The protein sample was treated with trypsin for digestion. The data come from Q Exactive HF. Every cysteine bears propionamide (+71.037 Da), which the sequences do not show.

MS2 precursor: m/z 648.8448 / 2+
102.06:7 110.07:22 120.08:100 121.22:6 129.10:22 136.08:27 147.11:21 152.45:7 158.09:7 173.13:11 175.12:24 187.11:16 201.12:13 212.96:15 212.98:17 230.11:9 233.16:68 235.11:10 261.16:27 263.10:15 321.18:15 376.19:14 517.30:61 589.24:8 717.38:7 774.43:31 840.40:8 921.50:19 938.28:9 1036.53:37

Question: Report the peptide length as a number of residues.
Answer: Peptide length = 12 residues.

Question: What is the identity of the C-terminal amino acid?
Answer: Lysine, written K.

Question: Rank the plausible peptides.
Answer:
#1 IFDFGSLPVSSK | 99%

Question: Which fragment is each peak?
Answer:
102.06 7 ?
110.07 22 ?
120.08 100 Imm-F
121.22 6 ?
129.10 22 y1-H2O
136.08 27 ?
147.11 21 y1
152.45 7 ?
158.09 7 ?
173.13 11 internal SL-CO
175.12 24 ?
187.11 16 internal VS
201.12 13 internal SL
212.96 15 ?
212.98 17 ?
230.11 9 ?
233.16 68 a2
235.11 10 internal FD-CO
261.16 27 b2
263.10 15 internal FD
321.18 15 y3
376.19 14 b3
517.30 61 y5
589.24 8 ?
717.38 7 ?
774.43 31 y8
840.40 8 ?
921.50 19 y9
938.28 9 ?
1036.53 37 y10

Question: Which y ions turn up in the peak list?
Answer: y1, y3, y5, y8, y9 and y10.

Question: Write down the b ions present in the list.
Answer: b2 and b3.

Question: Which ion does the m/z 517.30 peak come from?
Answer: m/z 517.30 is y5: the last 5 residues (PVSSK), charge 1+.

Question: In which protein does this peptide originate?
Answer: Protein 4.1 (EPB41, A0A3Q1LTG0), residues 739 to 750.